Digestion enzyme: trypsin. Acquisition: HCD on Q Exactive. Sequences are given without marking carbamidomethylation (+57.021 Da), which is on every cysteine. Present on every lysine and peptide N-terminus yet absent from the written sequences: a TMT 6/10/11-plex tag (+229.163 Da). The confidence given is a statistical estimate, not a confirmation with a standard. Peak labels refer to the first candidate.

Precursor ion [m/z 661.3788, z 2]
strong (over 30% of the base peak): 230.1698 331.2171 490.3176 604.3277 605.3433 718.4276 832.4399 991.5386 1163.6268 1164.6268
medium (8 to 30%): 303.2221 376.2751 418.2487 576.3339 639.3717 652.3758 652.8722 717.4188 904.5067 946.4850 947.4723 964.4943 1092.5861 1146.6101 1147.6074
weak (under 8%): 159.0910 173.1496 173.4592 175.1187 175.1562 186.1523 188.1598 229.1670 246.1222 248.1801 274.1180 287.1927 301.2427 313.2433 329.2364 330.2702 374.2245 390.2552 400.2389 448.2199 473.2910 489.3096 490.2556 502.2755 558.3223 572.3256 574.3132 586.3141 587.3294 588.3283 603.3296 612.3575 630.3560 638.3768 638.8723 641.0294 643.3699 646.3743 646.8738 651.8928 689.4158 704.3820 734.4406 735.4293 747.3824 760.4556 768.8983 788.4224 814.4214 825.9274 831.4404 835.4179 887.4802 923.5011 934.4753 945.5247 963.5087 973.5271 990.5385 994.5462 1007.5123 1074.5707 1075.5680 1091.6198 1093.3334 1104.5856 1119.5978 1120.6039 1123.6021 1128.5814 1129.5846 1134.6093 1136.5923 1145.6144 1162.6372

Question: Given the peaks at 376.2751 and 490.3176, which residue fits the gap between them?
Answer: The two peaks differ by 114.0425; this matches asparagine (N), residue mass 114.0429.

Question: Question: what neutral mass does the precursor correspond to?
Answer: The expression (m/z − 1.00728) × 2 evaluates to 1320.743 Da.

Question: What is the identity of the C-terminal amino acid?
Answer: Lysine, written K.

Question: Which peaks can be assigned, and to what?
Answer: y1 +K (376.2751) | y2 +N (490.3176) | y3 +D (605.3433) | y4 +L (718.4276) | y5 +W (904.5067) | y6 +S (991.5386) | b1 +T (331.2171) | b2 +S (418.2487) | b3 +W (604.3277) | b4 +L (717.4188) | b5 +D (832.4399) | b6 +N (946.4850) | y2-NH3 (473.2910) | y3-H2O (587.3294) | y5-NH3 (887.4802) | y6-H2O (973.5271) | b2-H2O (400.2389) | b3-H2O (586.3141) | b5-H2O (814.4214) | a1 (303.2221) | a2 (390.2552) | a3 (576.3339) | a4 (689.4158) | precursor-H2O^2+ (652.3758) | internal SW-CO (246.1222) | internal SW (274.1180) | W immonium (159.0910) | tag ion (230.1698) | precursor-H2O^2+ isotope (652.8722)

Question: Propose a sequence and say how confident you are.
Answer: TSWLDNK
Assignment confidence: 99%
Close rivals: none found

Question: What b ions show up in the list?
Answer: b1, b2, b3, b4, b5 and b6.

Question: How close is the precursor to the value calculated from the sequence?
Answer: Referenced to the computed m/z of 661.3794, the error is -1.0 ppm.